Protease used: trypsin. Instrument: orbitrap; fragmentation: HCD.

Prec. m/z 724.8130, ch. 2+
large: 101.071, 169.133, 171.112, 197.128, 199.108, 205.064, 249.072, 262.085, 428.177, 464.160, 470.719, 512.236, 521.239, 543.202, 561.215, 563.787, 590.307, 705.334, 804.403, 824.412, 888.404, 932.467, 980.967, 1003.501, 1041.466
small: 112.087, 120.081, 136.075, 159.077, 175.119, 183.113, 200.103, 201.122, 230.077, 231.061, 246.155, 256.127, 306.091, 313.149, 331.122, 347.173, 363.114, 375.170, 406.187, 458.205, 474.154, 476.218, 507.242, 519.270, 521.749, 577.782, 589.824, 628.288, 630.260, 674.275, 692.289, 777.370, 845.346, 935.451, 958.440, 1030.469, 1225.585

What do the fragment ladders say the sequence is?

The precursor has m/z 724.8130 and charge 2+, which gives a neutral mass of 1447.611 Da.

y ions: C-terminus first, starting mass water plus a proton (19.018):
y2 249.072: +230.054 = tentatively D + D
y3 306.091: +57.019 = G
y4 363.114: +57.023 = G
y5 464.160: +101.046 = T
y6 561.215: +97.055 = P
Gap from the last y ion to MH+: 887.40 = a gap (residues unknown)

b ladder from the N-terminus, baseline proton = 1.007:
b2 205.064: +204.057 = maybe G + M(+15.99); order not shown
b3 262.085: +57.021 = G
b4 375.170: +113.085 = L/I
b5 476.218: +101.048 = T
b7 692.289: +216.071 = maybe D + T, or E + S; order not shown
b9 888.404: +196.115 = maybe P + V; order not shown

So far the sequence reads [gap 204.057]GLT[gap 216.071][gap 196.115]PTGG[gap 230.054], with masses in place of the unread parts. Read L as L or I.

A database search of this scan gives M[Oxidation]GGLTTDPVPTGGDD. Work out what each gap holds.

M[Oxidation]G weighs 204.057, for the gap of 204.057.
TD weighs 216.075, for the gap of 216.071.
PV weighs 196.121, for the gap of 196.115.
DD weighs 230.054, for the gap of 230.054.
Its calculated mass is 1447.614 Da, and the precursor gives 1447.611.

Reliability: 0.99
Matched peaks:
205.064  b2
230.077  GGD internal
231.061  y2-H2O
249.072  y2
256.127  PTG internal
262.085  b3
306.091  y3
313.149  PTGG internal
331.122  TGGD internal
347.173  a4
363.114  y4
375.170  b4
428.177  PTGGD internal
458.205  b5-H2O
464.160  y5
476.218  b5
543.202  y6-H2O
561.215  y6
628.288  b7-CH4SO
674.275  b7-H2O
692.289  b7
824.412  b9-CH4SO
888.404  b9